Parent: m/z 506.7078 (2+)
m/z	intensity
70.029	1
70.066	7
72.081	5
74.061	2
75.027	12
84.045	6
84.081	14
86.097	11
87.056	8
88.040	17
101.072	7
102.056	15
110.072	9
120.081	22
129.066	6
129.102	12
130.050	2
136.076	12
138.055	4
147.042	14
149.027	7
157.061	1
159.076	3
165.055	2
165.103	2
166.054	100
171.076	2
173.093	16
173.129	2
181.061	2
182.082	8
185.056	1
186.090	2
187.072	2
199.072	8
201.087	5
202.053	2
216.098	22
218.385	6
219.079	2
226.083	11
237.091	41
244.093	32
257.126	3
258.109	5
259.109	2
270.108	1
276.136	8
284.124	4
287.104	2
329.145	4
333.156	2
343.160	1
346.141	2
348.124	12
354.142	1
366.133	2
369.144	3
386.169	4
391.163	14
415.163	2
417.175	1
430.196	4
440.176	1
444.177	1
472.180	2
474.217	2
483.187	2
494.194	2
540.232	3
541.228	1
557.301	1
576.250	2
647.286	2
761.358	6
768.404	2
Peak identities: 166.054: y1, 237.091: y2, 366.133: y3, 494.194: y5, 244.093: b2, 391.163: b3, 647.286: b6, 173.093: y2-CH4SO, 219.079: y2-H2O, 348.124: y3-H2O, 430.196: y5-CH4SO, 226.083: b2-H2O, 87.056: a1, 216.098: a2, 129.066: internal GA, 186.090: internal QG, 201.087: internal AE, 257.126: internal QGA, 258.109: internal GAE, 276.136: internal FQ, 329.145: internal GAEA, 333.156: internal FQG, 386.169: internal QGAE, 84.045: immonium E-H2O, 101.072: immonium Q, 102.056: immonium E, 120.081: immonium F
ID: NEFQGAEAM[+15.9949] (very strong, 99%)
Modifications: oxidation on M9
Precursor error: +4.2 ppm
Explained intensity: 62%
Bond coverage: 6 of 8
Protein match: Choline kinase alpha (CHKA, P35790)
Location: 169-177
Residues the ladder does not order: N1-E2, G5-A6

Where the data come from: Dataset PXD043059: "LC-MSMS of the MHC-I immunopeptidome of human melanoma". Taxonomy: Homo sapiens. The sample: extract: MHC class I immunoprecipitated peptides. These are peptides measured without any protease digest. Acquired on orbitrap.